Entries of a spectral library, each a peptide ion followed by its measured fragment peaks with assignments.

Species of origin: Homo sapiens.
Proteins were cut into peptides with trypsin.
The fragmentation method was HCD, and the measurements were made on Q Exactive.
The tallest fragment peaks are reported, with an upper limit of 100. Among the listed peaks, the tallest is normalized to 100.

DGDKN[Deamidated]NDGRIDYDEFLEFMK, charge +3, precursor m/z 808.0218
129.102 -> I=100 "y1-H2O" / 120.081 -> I=72 "imm. F" / 780.379 -> I=63 / 147.112 -> I=44 "y1" / 679.332 -> I=42 / 1003.942 -> I=41 "y16++" /
620.340 -> I=39 / 143.118 -> I=38 / 831.894 -> I=33 "y13++" / 278.153 -> I=27 "y2" / 130.086 -> I=25 "y1-NH3" / 999.415 -> I=25 "b17++" /
425.220 -> I=23 "y3" / 1033.537 -> I=22 / 769.677 -> I=21 "y19+++" / 943.498 -> I=21 / 804.820 -> I=19 "b14++" / 878.355 -> I=18 "b15++" /
701.376 -> I=17 / 946.421 -> I=17 "y15++" / 1373.726 -> I=17 / 104.053 -> I=17 "imm. M" / 242.149 -> I=16 / 712.663 -> I=15 /
802.349 -> I=15 "prec-NH3+++" / 1239.681 -> I=14 / 1191.612 -> I=14 / 171.112 -> I=14 / 454.239 -> I=13 / 934.895 -> I=13 "b16++" /
791.343 -> I=13 / 1060.565 -> I=13 / 136.075 -> I=12 "imm. Y" / 1189.600 -> I=11 / 313.187 -> I=11 / 1105.557 -> I=11 /
601.255 -> I=10 "b11++" / 760.266 -> I=10 "b7" / 110.071 -> I=10 / 531.203 -> I=10 "b5" / 226.117 -> I=10 / 619.836 -> I=10 /
759.369 -> I=9 / 102.055 -> I=9 "imm. E" / 183.148 -> I=9 / 1142.613 -> I=9 / 740.296 -> I=9 "b13++" / 889.403 -> I=9 "y14++" /
175.118 -> I=9 / 790.355 -> I=9 / 1221.528 -> I=8 "y9" / 1113.593 -> I=8 / 864.356 -> I=8 / 554.260 -> I=8 "y4" /
872.454 -> I=8 / 1073.445 -> I=7 "b18++ 13C" / 369.210 -> I=7 / 764.001 -> I=7 / 244.128 -> I=7 / 530.307 -> I=7 /
211.143 -> I=7 / 920.889 -> I=7 / 995.425 -> I=7 "y16-NH3++" / 678.326 -> I=7 / 778.359 -> I=7 / 1412.632 -> I=6 /
814.406 -> I=6 "y6" / 937.416 -> I=6 "y15-H2O++" / 692.368 -> I=6 / 187.107 -> I=6 / 1067.979 -> I=6 "y17++" / 589.724 -> I=6 /
261.158 -> I=6 / 869.848 -> I=6 "b15-NH3++" / 398.165 -> I=6 "b4-H2O" / 412.184 -> I=6 / 815.357 -> I=6 / 280.164 -> I=6 /
215.138 -> I=6 / 759.965 -> I=6 / 207.823 -> I=6 / 1411.652 -> I=5 / 750.668 -> I=5 "y18+++" / 101.071 -> I=5 /
1302.685 -> I=5 / 303.878 -> I=4 / 1059.455 -> I=4 "y17-NH3++" / 820.841 -> I=4 / 1072.947 -> I=4 "b18++" / 472.249 -> I=4 /
651.333 -> I=4 / 712.323 -> I=4 "y17+++" / 922.516 -> I=4 / 212.101 -> I=4 / 645.241 -> I=4 "b6" / 235.107 -> I=4 /
243.133 -> I=4 / 1058.475 -> I=3 "y8" / 227.065 -> I=3 / 1241.648 -> I=3
Reliability: high

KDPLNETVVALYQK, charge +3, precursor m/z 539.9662
605.313 -> I=100 / 300.137 -> I=77 / 721.423 -> I=76 "y6" / 622.355 -> I=71 "y5" / 129.102 -> I=55 "y1-H2O" / 447.205 -> I=49 /
438.234 -> I=42 "y3" / 147.112 -> I=36 "y1" / 780.386 -> I=34 "b7-H2O" / 104.053 -> I=34 / 752.380 -> I=34 / 260.196 -> I=33 /
948.465 -> I=32 / 551.319 -> I=32 "y4" / 798.397 -> I=28 "b7" / 897.465 -> I=27 "b8" / 490.286 -> I=27 / 136.075 -> I=27 "imm. Y" /
697.350 -> I=24 "b6" / 328.132 -> I=23 / 820.491 -> I=23 "y7" / 258.144 -> I=21 "y2-NH3" / 102.055 -> I=20 "imm. E" / 275.171 -> I=19 "y2" /
120.081 -> I=19 / 130.086 -> I=18 "y1-NH3" / 292.129 -> I=18 / 346.123 -> I=18 / 568.307 -> I=17 "b5" / 454.266 -> I=17 "b4" /
521.380 -> I=17 / 390.697 -> I=15 "b7-H2O++" / 242.186 -> I=13 / 454.229 -> I=13 "internal-PLNE" / 257.161 -> I=12 "y2-H2O" / 328.113 -> I=12 /
402.183 -> I=12 / 110.071 -> I=12 / 537.266 -> I=11 / 426.234 -> I=10 / 185.128 -> I=10 / 325.186 -> I=10 "internal-PLN" /
284.197 -> I=10 "internal-VAL" / 879.454 -> I=9 "b8-H2O" / 244.129 -> I=9 "b2" / 426.306 -> I=9 / 326.170 -> I=9 "internal-DPL" / 213.087 -> I=9 /
587.303 -> I=9 / 371.229 -> I=8 "internal-TVVA" / 171.113 -> I=8 / 133.061 -> I=8 / 551.279 -> I=8 "b5-NH3" / 382.184 -> I=8 /
197.165 -> I=8 / 173.128 -> I=8 / 201.123 -> I=8 / 403.198 -> I=7 / 244.092 -> I=7 / 143.118 -> I=7 /
101.071 -> I=7 "imm. Q" / 181.097 -> I=7 / 171.149 -> I=6 / 270.181 -> I=6 "internal-VVA" / 183.149 -> I=6 / 298.212 -> I=6 /
157.133 -> I=6 / 231.097 -> I=6 / 441.196 -> I=6 / 921.536 -> I=6 "y8" / 511.396 -> I=6 / 240.134 -> I=6 /
368.187 -> I=6 / 820.316 -> I=6 / 349.179 -> I=5 "b6++" / 555.276 -> I=5 "internal-PLNET" / 470.260 -> I=5 / 763.363 -> I=5 /
851.451 -> I=5 / 208.356 -> I=5 / 229.064 -> I=5 / 226.118 -> I=5 "b2-H2O" / 175.119 -> I=5 / 636.335 -> I=5 /
996.537 -> I=5 "b9" / 680.323 -> I=5 "b6-NH3" / 930.452 -> I=5 / 227.102 -> I=5 "b2-NH3" / 405.211 -> I=5 "internal-LYQ" / 327.129 -> I=5 /
399.223 -> I=4 / 217.081 -> I=4 / 399.703 -> I=4 "b7++" / 348.190 -> I=4 "internal-ALY" / 195.076 -> I=4 / 880.442 -> I=4 "b8-NH3" /
389.239 -> I=4 / 341.181 -> I=4 "b3" / 283.111 -> I=4 / 476.250 -> I=4 "internal-ALYQ"
Reliability: high

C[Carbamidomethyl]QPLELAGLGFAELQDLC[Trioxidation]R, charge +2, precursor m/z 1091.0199
175.119 -> I=100 "y1" / 326.112 -> I=79 "y2" / 554.223 -> I=71 "y4" / 289.096 -> I=52 "b2" / 795.365 -> I=48 "y6" / 665.254 -> I=42 "y5-NH3" /
1199.532 -> I=35 "y10" / 340.186 -> I=34 "internal-PLE" / 178.064 -> I=29 / 453.270 -> I=26 "internal-PLEL" / 439.196 -> I=25 "y3" / 995.438 -> I=22 "y8" /
1369.640 -> I=21 "y12" / 664.270 -> I=19 "y5-H2O" / 906.399 -> I=17 "y7-H2O" / 628.273 -> I=16 "b5" / 682.281 -> I=16 "y5" / 1440.675 -> I=13 "y13" /
133.043 -> I=12 "a1" / 741.355 -> I=12 "b6" / 499.233 -> I=11 "b4" / 812.393 -> I=11 "b7" / 211.144 -> I=10 "internal-PL" / 1142.513 -> I=10 "y9" /
524.308 -> I=9 "internal-PLELA" / 183.149 -> I=9 "internal-PL-CO" / 181.061 -> I=9 / 982.495 -> I=9 "b9" / 581.329 -> I=8 "internal-PLELAG" / 869.416 -> I=8 "b8" /
449.181 -> I=8 / 760.331 -> I=7 / 924.405 -> I=7 "y7" / 386.148 -> I=7 "b3" / 272.069 -> I=7 "b2-NH3" / 198.087 -> I=7 /
694.412 -> I=7 / 1312.617 -> I=6 "y11" / 536.213 -> I=6 "y4-H2O" / 1098.583 -> I=6 / 1892.941 -> I=6 "y17" / 666.416 -> I=6 /
471.240 -> I=6 "a4" / 1553.760 -> I=5 "y14" / 994.511 -> I=5 / 451.217 -> I=5 / 751.430 -> I=5 / 482.206 -> I=5 "b4-NH3" /
243.133 -> I=5 "internal-LE" / 696.343 -> I=4 / 1117.558 -> I=4 / 611.252 -> I=4 "b5-NH3" / 647.245 -> I=4 / 866.449 -> I=4 /
1351.620 -> I=4 "y12-H2O" / 777.354 -> I=4 "y6-H2O" / 217.118 -> I=4 / 129.102 -> I=4 / 271.086 -> I=4 "b2-H2O" / 1182.517 -> I=4 "y10-NH3" /
357.159 -> I=4 / 874.410 -> I=4 / 303.868 -> I=4 / 496.313 -> I=4 / 425.275 -> I=4 / 468.244 -> I=4 "internal-QPLE" /
1454.757 -> I=4 / 759.402 -> I=4 / 1186.585 -> I=4 "b11" / 650.349 -> I=3 / 537.265 -> I=3 / 460.181 -> I=3 /
1039.520 -> I=3 "b10" / 339.202 -> I=3 "internal-QPL" / 261.101 -> I=3 "a2" / 116.071 -> I=3 / 1181.516 -> I=3 "y10-H2O" / 1115.568 -> I=3 /
454.211 -> I=3 / 794.385 -> I=3 "b7-H2O" / 610.264 -> I=3 "b5-H2O" / 701.360 -> I=3 / 303.888 -> I=2 / 856.375 -> I=2 /
1168.578 -> I=2 "b11-H2O" / 481.221 -> I=2 "b4-H2O" / 101.071 -> I=2 "imm. Q" / 959.423 -> I=2 / 889.374 -> I=2 / 969.532 -> I=2 /
573.264 -> I=2 / 898.504 -> I=2 / 369.121 -> I=2 "b3-NH3" / 646.316 -> I=2 / 1122.569 -> I=2 / 964.487 -> I=2 "b9-H2O" /
519.183 -> I=2 / 411.224 -> I=2 / 714.384 -> I=2 / 630.326 -> I=2
Reliability: fairly high

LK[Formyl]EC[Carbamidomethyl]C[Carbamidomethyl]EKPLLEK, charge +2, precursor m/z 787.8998
1305.615 -> I=100 "y10" / 270.181 -> I=90 "b2" / 599.375 -> I=86 "y5" / 244.165 -> I=78 / 778.413 -> I=73 / 731.356 -> I=72 "y11++" /
129.102 -> I=68 "y1-H2O" / 147.113 -> I=62 "y1" / 1176.572 -> I=59 "y9" / 1330.671 -> I=50 / 112.076 -> I=49 / 258.144 -> I=45 "y2-H2O" /
131.118 -> I=38 / 276.155 -> I=38 "y2" / 755.913 -> I=34 / 1016.538 -> I=32 "y8" / 1302.678 -> I=30 / 399.225 -> I=29 "b3" /
130.086 -> I=27 "y1-NH3" / 727.468 -> I=27 "y6" / 653.310 -> I=26 "y10++" / 1299.644 -> I=23 "b10" / 226.155 -> I=23 "internal-KP" / 389.238 -> I=22 "y3" /
769.462 -> I=20 / 856.512 -> I=19 "y7" / 644.304 -> I=19 "y10-H2O++" / 588.789 -> I=18 "y9++" / 984.546 -> I=18 / 1186.547 -> I=17 "b9" /
1030.466 -> I=17 / 1287.599 -> I=17 "y10-H2O" / 640.414 -> I=16 / 1428.689 -> I=15 "b11" / 897.513 -> I=15 / 331.197 -> I=15 /
450.110 -> I=15 "internal-EC[Carbamidomethyl]C[Carbamidomethyl]" / 290.080 -> I=14 "internal-EC[Carbamidomethyl]" / 848.328 -> I=14 "b6" / 286.139 -> I=13 "internal-K[Formyl]E" / 175.119 -> I=13 / 527.330 -> I=13 /
581.366 -> I=13 "y5-H2O" / 1243.645 -> I=13 / 599.865 -> I=12 / 1313.664 -> I=12 / 1312.663 -> I=12 / 453.270 -> I=11 "internal-PLLE" /
1159.527 -> I=11 / 1250.658 -> I=11 / 976.427 -> I=11 "b7" / 240.134 -> I=11 / 324.228 -> I=11 "internal-PLL" / 934.428 -> I=11 /
1047.515 -> I=10 / 572.282 -> I=10 / 199.180 -> I=10 "internal-LL-CO" / 1198.729 -> I=9 / 901.431 -> I=9 / 110.071 -> I=9 /
452.323 -> I=9 "internal-KPLL" / 175.086 -> I=9 / 719.282 -> I=9 "b5" / 211.144 -> I=9 "internal-PL" / 754.482 -> I=9 / 578.207 -> I=8 "internal-C[Carbamidomethyl]C[Carbamidomethyl]EK" /
769.907 -> I=8 / 321.070 -> I=8 "internal-C[Carbamidomethyl]C[Carbamidomethyl]" / 227.175 -> I=8 "internal-LL" / 559.253 -> I=7 "b4" / 612.418 -> I=7 / 197.103 -> I=7 /
208.244 -> I=7 / 1073.480 -> I=5 "b8" / 502.322 -> I=5 "y4" / 956.552 -> I=5 / 242.186 -> I=5 "a2" / 208.254 -> I=5 /
1275.619 -> I=5 / 555.802 -> I=5 / 499.807 -> I=5 / 446.170 -> I=5 "internal-K[Formyl]EC[Carbamidomethyl]" / 370.207 -> I=4 / 870.513 -> I=4 /
101.071 -> I=4 / 1413.687 -> I=4 / 707.247 -> I=4 / 579.785 -> I=4 "y9-H2O++" / 785.408 -> I=4 / 1461.713 -> I=4 "y11" /
214.130 -> I=4 / 499.335 -> I=4 / 1187.591 -> I=4 / 838.504 -> I=4 "y7-H2O" / 734.891 -> I=4 / 1360.707 -> I=4 /
869.509 -> I=4 / 543.321 -> I=4 / 243.134 -> I=4 "internal-LE" / 183.149 -> I=4 "internal-PL-CO"
Reliability: fairly high
Lower-ranked matches: [Formyl]-LKEC[Carbamidomethyl]C[Carbamidomethyl]EKPLLEK - very low